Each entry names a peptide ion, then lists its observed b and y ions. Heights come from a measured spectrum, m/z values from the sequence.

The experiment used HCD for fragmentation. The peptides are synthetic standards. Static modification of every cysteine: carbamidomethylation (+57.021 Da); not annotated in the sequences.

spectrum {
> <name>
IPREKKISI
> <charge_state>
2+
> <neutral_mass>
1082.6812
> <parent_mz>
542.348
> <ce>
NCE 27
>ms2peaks
• {865.562, 225} (b7)
• {752.478, 387} (b6)
• {624.383, 116} (b5)
• {485.806, 704} (y8^2+)
• {476.801, 644} (b8^2+)
• {433.285, 999} (b7^2+)
• {376.742, 243} (b6^2+)
• {219.134, 306} (y2)
• {132.102, 122} (y1)
}

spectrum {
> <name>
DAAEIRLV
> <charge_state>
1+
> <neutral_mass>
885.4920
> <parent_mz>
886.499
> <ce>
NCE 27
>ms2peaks
• {771.472, 999} (y7)
• {769.420, 100} (b7)
• {700.435, 30} (y6)
• {656.336, 215} (b6)
• {500.355, 599} (y4)
• {500.235, 64} (b5)
• {387.271, 37} (y3)
• {387.151, 179} (b4)
• {258.108, 59} (b3)
• {187.071, 13} (b2)
}

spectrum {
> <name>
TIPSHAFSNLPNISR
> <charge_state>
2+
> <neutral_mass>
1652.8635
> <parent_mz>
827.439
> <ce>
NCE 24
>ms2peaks
• {1479.759, 5} (b14)
• {1439.739, 51} (y13)
• {1392.727, 5} (b13)
• {1342.686, 13} (y12)
• {1279.643, 5} (b12)
• {1255.654, 11} (y11)
• {1118.595, 51} (y10)
• {1068.547, 109} (b10)
• {1047.558, 80} (y9)
• {955.463, 7} (b9)
• {900.490, 45} (y8)
• {813.458, 19} (y7)
• {776.915, 15} (y14^2+)
• {754.388, 8} (b7)
• {720.373, 999} (y13^2+)
• {699.415, 12} (y6)
• {696.867, 6} (b13^2+)
• {671.847, 9} (y12^2+)
• {628.331, 69} (y11^2+)
• {607.320, 41} (b6)
• {586.331, 69} (y5)
• {536.283, 14} (b5)
• {534.777, 37} (b10^2+)
• {399.224, 5} (b4)
• {375.235, 15} (y3)
• {262.151, 16} (y2)
• {215.139, 32} (b2)
• {175.119, 19} (y1)
}

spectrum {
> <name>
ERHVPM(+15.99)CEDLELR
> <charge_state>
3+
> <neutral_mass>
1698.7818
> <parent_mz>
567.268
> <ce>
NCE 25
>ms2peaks
• {1178.518, 24} (y9)
• {1081.465, 32} (y8)
• {934.430, 111} (y7)
• {926.397, 5} (b7)
• {774.399, 71} (y6)
• {766.366, 13} (b6)
• {763.342, 8} (b12^2+)
• {707.826, 18} (y11^2+)
• {706.800, 106} (b11^2+)
• {645.357, 137} (y5)
• {642.279, 26} (b10^2+)
• {639.297, 73} (y10^2+)
• {589.763, 999} (y9^2+)
• {585.737, 91} (b9^2+)
• {541.236, 15} (y8^2+)
• {530.330, 82} (y4)
• {528.224, 80} (b8^2+)
• {522.278, 572} (b4)
• {467.719, 31} (y7^2+)
• {463.702, 55} (b7^2+)
• {423.210, 70} (b3)
• {417.246, 36} (y3)
• {387.703, 4} (y6^2+)
• {383.687, 112} (b6^2+)
• {310.169, 35} (b5^2+)
• {288.203, 135} (y2)
• {286.151, 22} (b2)
• {261.643, 19} (b4^2+)
• {212.109, 6} (b3^2+)
• {175.119, 27} (y1)
}